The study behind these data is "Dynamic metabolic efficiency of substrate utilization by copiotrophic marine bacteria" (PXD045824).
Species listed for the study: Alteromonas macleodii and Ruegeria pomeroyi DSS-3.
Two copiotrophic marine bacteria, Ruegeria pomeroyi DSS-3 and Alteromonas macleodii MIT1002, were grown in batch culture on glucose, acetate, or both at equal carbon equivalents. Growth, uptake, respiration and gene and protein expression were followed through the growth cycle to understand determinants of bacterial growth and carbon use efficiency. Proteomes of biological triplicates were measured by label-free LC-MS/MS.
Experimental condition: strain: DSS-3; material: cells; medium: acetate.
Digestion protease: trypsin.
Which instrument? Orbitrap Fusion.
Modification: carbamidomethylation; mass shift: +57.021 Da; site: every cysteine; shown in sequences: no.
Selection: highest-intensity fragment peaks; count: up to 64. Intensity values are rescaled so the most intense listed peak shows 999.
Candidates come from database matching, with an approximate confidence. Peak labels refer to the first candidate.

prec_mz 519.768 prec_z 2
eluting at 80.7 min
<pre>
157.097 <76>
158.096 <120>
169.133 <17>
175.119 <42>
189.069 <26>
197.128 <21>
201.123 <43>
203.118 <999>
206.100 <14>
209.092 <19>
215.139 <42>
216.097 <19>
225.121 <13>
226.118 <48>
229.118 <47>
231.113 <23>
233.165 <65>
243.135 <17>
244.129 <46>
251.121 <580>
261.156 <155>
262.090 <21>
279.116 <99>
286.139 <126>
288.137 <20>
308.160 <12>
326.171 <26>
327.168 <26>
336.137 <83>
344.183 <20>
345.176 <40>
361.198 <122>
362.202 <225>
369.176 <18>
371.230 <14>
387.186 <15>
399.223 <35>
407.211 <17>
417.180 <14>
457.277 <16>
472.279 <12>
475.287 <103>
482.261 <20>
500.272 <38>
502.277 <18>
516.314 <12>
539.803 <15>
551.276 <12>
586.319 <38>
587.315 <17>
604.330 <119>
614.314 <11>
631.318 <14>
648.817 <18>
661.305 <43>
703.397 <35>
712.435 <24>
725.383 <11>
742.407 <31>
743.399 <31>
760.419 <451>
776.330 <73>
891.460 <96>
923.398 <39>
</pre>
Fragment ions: y2 +NK (261.156), y3 +T (362.202), y4 +L (475.287), y5 +E (604.330), y6 +V (703.397), y7 +G (760.419), y8 +M (891.460), b2 +FM (279.116), b3 +G (336.137), y2-NH3 (244.129), y3-NH3 (345.176), y4-H2O (457.277), y5-H2O (586.319), y7-H2O (742.407), y7-NH3 (743.399), a2 (251.121), int GV (157.097), int MG (189.069), int LT-H2O (197.128), int VE-CO (201.123), int LT (215.139), int TN (216.097), int EL-H2O (225.121), int VE (229.118), int EL (243.135), int GVE (286.139), int MGV (288.137), int ELT-H2O (326.171), int ELT (344.183), int GVEL (399.223), int MGVE (417.180)
Top candidate: FMGVELTNK
Estimated probability: 0.99
Chemical formula: C46H75N11O14S; Calculated monoisotopic mass: 1037.5216 Da; Cleavages seen: 7 of 8; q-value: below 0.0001; From protein: D-3-phosphoglycerate dehydrogenase (serA, Q5LN57); Protein positions: 136-144; Organism: Ruegeria pomeroyi